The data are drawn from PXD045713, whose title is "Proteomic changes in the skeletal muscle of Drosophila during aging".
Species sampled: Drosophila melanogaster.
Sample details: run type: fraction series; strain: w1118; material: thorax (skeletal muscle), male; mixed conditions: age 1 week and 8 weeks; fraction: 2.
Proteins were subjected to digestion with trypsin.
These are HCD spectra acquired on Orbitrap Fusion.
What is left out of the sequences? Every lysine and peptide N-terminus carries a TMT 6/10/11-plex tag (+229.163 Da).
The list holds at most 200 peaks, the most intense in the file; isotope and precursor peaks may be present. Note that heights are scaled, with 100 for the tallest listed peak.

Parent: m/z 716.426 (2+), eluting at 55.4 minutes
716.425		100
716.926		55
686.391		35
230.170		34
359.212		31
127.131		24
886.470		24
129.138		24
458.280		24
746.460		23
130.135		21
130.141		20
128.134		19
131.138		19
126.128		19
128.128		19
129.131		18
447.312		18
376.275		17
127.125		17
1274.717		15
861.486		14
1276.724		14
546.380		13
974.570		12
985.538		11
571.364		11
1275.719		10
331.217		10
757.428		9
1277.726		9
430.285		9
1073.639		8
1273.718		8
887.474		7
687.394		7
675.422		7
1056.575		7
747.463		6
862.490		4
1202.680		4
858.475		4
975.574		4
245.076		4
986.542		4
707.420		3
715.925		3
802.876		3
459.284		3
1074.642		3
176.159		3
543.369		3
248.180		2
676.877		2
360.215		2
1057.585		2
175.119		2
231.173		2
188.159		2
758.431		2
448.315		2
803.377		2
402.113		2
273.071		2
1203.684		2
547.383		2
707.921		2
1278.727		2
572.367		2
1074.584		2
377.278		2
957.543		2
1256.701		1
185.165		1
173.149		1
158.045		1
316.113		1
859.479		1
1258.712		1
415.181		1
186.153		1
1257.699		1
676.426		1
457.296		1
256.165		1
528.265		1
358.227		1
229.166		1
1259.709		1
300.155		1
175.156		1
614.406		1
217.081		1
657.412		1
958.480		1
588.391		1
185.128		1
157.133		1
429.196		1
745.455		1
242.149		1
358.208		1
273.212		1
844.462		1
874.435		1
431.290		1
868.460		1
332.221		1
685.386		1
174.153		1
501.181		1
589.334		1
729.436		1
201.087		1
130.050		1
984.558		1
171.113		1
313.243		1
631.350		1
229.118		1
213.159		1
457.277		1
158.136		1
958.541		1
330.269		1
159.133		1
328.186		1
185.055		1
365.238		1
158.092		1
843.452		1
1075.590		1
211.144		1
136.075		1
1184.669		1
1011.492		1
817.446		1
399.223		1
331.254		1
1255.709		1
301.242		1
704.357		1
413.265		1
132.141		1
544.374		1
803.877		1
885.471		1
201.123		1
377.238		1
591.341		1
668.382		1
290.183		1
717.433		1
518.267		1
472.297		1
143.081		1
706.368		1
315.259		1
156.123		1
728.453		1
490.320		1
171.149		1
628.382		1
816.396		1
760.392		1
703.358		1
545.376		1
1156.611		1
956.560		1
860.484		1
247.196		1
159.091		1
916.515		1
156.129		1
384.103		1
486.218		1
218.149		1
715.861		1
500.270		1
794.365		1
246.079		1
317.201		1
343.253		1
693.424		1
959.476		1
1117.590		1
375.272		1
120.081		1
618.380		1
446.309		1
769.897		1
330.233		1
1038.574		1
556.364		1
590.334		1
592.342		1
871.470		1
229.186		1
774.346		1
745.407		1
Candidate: EVIDAEVAK, 0.99
Modifications: only the fixed ones
Molecular formula: C58[13C]8H112N12[15N]2O20
Bond coverage: 8 of 8
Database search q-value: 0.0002
Stretches of unproven order: none
Fragment matches: reporter ion 126.128; reporter ion 127.125; reporter ion 127.131; reporter ion 128.128; reporter ion 128.134; reporter ion 129.131; reporter ion 129.138; reporter ion 130.135; reporter ion 130.141; reporter ion 131.138; reporter ion isotope 132.141; internal VA 171.113; internal VI-CO 185.165; internal AE 201.087; internal ID-CO 201.123; internal VI 213.159; internal ID 229.118; whole tag 230.170; whole tag isotope 231.173; internal IDA 300.155; internal DAE 316.113; internal VID 328.186; a1 331.217; a1 isotope 332.221; b1 359.212; b1 isotope 360.215; y1 376.275; y1 isotope 377.278; internal VIDA 399.223; internal DAEV 415.181; internal IDAE 429.196; a2 430.285; a2 isotope 431.290; y2 447.312; y2 isotope 448.315; b2 458.280; b2 isotope 459.284; a3 543.369; a3 isotope 544.374; y3 546.380; y3 isotope 547.383; b3 571.364; b3 isotope 572.367; y4-H2O 657.412; b4-H2O 668.382; y4 675.422; y4 isotope 676.426; b4 686.391; b4 isotope 687.394; precursor-H2O²⁺ 707.420; precursor-H2O²⁺ isotope 707.921; precursor²⁺ 716.425; precursor²⁺ isotope 716.926; precursor²⁺ 2nd isotope 717.433; y5-H2O 728.453; y5-NH3 729.436; y5 746.460; y5 isotope 747.463; b5 757.428; b5 isotope 758.431; y6-NH3 844.462; a6 858.475; a6 isotope 859.479; a6 2nd isotope 860.484; y6 861.486; y6 isotope 862.490; b6-H2O 868.460; b6 886.470; b6 isotope 887.474; y7-H2O 956.560; y7-NH3 957.543; y7-NH3 isotope 958.541; y7 974.570; y7 isotope 975.574; b7 985.538; b7 isotope 986.542; b8-H2O 1038.574; b8 1056.575; b8 isotope 1057.585; y8 1073.639; y8 isotope 1074.642